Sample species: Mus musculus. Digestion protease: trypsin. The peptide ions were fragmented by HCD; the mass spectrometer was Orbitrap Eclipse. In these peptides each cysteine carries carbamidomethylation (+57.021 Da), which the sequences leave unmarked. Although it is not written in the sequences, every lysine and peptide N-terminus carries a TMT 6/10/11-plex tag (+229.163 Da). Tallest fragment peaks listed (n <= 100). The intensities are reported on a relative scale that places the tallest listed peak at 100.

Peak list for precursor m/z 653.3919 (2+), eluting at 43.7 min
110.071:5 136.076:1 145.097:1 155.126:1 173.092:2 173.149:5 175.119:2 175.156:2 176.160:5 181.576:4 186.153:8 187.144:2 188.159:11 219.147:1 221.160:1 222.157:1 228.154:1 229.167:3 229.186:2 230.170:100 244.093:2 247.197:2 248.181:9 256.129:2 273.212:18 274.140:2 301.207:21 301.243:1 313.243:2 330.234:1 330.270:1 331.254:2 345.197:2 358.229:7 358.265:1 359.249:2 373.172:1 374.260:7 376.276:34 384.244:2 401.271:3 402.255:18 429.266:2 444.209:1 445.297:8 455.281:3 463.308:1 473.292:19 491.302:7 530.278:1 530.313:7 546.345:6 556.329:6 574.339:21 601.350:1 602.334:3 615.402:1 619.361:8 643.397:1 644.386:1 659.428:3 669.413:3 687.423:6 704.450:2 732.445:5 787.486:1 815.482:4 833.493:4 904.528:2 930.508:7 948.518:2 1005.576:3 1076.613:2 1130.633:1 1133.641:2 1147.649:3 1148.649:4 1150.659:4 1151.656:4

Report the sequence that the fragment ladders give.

The precursor appears at m/z 653.3919 with charge 2+; its neutral mass is 1304.769 Da.

y ions in order from the C-terminus, measured from water plus a proton (19.018):
y1 376.276: +357.258 = K(+229.16)
y2 491.302: +115.026 = D
y3 619.361: +128.059 = Q
y4 732.445: +113.084 = L/I
y5 833.493: +101.048 = T
y6 904.528: +71.035 = A
y7 1005.576: +101.048 = T
What is left from the last y ion to MH+: 300.20 = A with the terminal +229.16

With a proton (1.007) as the starting point, the b ladder from the N-terminus reads:
b1 301.207: +300.200 = A with the terminal +229.16
b2 402.255: +101.048 = T
b3 473.292: +71.037 = A
b4 574.339: +101.047 = T
b5 687.423: +113.084 = L/I
b6 815.482: +128.059 = Q
b7 930.508: +115.026 = D
Final b -> MH+ less water: 357.26 = K(+229.16)

The peptide ATATLQDK is the match, with a theoretical mass of 1304.771 Da. The mass differences alone cannot distinguish L from I.

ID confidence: secure, 99%
Ion assignments:
m/z 145.097: TA-CO internal
m/z 173.092: TA internal
m/z 230.170: cleaved tag
m/z 244.093: QD internal
m/z 256.129: TAT-H2O internal
m/z 273.212: a1+
m/z 274.140: TAT internal
m/z 301.207: b1+
m/z 358.265: y1-H2O+
m/z 359.249: y1-NH3+
m/z 374.260: a2+
m/z 376.276: y1+
m/z 384.244: b2-H2O+
m/z 402.255: b2+
m/z 445.297: a3+
m/z 455.281: b3-H2O+
m/z 473.292: b3+
m/z 491.302: y2+
m/z 546.345: a4+
m/z 556.329: b4-H2O+
m/z 574.339: b4+
m/z 601.350: y3-H2O+
m/z 602.334: y3-NH3+
m/z 619.361: y3+
m/z 644.386: prec-H2O++
m/z 659.428: a5+
m/z 669.413: b5-H2O+
m/z 687.423: b5+
m/z 732.445: y4+
m/z 787.486: a6+
m/z 815.482: b6+
m/z 833.493: y5+
m/z 904.528: y6+
m/z 930.508: b7+
m/z 1005.576: y7+